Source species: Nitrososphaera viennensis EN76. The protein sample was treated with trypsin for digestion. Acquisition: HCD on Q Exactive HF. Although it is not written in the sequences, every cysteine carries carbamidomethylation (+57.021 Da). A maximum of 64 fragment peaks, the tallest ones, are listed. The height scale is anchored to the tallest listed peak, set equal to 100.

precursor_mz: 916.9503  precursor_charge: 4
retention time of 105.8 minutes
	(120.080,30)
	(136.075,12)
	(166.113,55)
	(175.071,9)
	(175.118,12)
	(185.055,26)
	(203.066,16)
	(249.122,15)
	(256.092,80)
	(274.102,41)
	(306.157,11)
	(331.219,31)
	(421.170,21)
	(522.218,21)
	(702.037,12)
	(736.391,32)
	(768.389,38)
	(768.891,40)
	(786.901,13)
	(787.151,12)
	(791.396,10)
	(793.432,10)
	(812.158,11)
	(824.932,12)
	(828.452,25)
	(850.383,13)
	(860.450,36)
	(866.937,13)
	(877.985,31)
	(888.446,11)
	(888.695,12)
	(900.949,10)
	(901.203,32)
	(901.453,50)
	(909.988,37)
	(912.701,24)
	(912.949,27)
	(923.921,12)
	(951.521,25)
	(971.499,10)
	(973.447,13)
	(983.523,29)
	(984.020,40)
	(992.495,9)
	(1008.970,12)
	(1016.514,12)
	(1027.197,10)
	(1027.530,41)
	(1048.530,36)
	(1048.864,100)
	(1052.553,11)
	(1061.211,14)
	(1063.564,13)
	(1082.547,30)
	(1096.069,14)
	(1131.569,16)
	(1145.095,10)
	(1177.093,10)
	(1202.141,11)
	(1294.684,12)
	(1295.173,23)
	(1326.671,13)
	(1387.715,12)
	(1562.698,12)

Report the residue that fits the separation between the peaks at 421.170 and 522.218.
A gap of 101.048 fits threonine (T), residue mass 101.048.

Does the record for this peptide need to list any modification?
Yes, the following: oxidation on M24.

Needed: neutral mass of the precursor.
Using (m/z − 1.00728) × 4, the mass is 3663.772 Da.

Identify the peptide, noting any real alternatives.
* DSAFTPAHWWLYSHFVALPVGWGM(+15.99)VAIYDRR [98%]

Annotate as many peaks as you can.
F immonium = 120.080, Y immonium = 136.075, y2^2 = 166.113, a2 = 175.071, y1 = 175.118, b2-H2O = 185.055, b2 = 203.066, internal FT = 249.122, b3-H2O = 256.092, b3 = 274.102, internal PAH = 306.157, y2 = 331.219, b4 = 421.170, b5 = 522.218, y13-CH4SO^2 = 736.391, y13^2 = 768.389, y13^2+i = 768.891, internal PAHWWL = 791.396, y6 = 793.432, y14^2 = 824.932, y15-CH4SO^2 = 828.452, b14^2 = 850.383, y15^2 = 860.450, y16-CH4SO^2 = 877.985, precursor-CH4SO^4 = 900.949, precursor-CH4SO^4+i = 901.203, precursor-CH4SO^4+2i = 901.453, y16^2 = 909.988, precursor-NH3^4 = 912.701, precursor-NH3^4+i = 912.949, b15^2 = 923.921, y17-CH4SO^2 = 951.521, b16^2 = 973.447, y17^2 = 983.523, y17^2+i = 984.020, y24^3 = 992.495, b17^2 = 1008.970, y26^3 = 1048.530, y26^3+i = 1048.864, y20-CH4SO^2 = 1145.095, y20^2 = 1177.093, y22-CH4SO^2 = 1294.684, y22^2 = 1326.671, b13 = 1562.698

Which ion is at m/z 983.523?
The peak at m/z 983.523 belongs to y17^2, i.e. the last 17 residues (FVALPVGWGMVAIYDRR), charge 2+.